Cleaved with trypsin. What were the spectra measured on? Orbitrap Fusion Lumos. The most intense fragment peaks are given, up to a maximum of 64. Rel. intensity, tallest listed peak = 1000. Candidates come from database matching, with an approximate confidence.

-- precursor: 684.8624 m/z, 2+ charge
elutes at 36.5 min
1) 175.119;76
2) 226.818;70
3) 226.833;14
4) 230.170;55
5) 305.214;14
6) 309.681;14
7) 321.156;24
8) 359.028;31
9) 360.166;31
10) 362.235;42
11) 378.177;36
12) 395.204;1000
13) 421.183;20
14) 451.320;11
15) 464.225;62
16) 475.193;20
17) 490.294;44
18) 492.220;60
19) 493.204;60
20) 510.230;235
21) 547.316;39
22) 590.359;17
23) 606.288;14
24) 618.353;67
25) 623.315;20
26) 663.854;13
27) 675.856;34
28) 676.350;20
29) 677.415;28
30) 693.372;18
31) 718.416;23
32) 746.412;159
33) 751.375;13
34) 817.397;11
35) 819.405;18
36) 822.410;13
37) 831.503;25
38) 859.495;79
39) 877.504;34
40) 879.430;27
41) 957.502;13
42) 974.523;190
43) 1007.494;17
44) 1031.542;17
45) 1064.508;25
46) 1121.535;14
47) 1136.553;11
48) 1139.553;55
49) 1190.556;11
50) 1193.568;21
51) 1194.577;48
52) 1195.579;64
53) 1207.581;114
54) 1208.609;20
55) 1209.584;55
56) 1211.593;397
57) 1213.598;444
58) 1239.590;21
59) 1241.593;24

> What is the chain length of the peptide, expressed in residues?
Length: 10 residues.

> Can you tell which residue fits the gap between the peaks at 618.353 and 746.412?
Delta = 128.059; match: glutamine (Q) (residue mass 128.059).

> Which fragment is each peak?
ion	m/z
y1+	175.119
tag ion	305.214
y2-NH3+	321.156
b1+	362.235
y3-NH3+	378.177
y3+	395.204
b2+	490.294
y4-H2O+	492.220
y4-NH3+	493.204
y4+	510.230
b3+	547.316
a4+	590.359
y5-NH3+	606.288
b4+	618.353
y5+	623.315
precursor-H2O++	675.856
precursor-NH3++	676.350
a5+	718.416
b5+	746.412
y6+	751.375
y7+	822.410
a6+	831.503
b6+	859.495
y8+	879.430
b7-NH3+	957.502
b7+	974.523
y9+	1007.494
b8+	1031.542

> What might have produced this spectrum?
1) (+304.21)-GQGAQLN(+0.98)GYR | 0.99

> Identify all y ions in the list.
y1, y3, y4, y5, y6, y7, y8 and y9.

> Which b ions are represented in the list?
b1, b2, b3, b4, b5, b6, b7 and b8.

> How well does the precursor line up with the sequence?
Calculated m/z: 684.8632; error: -1.1 ppm.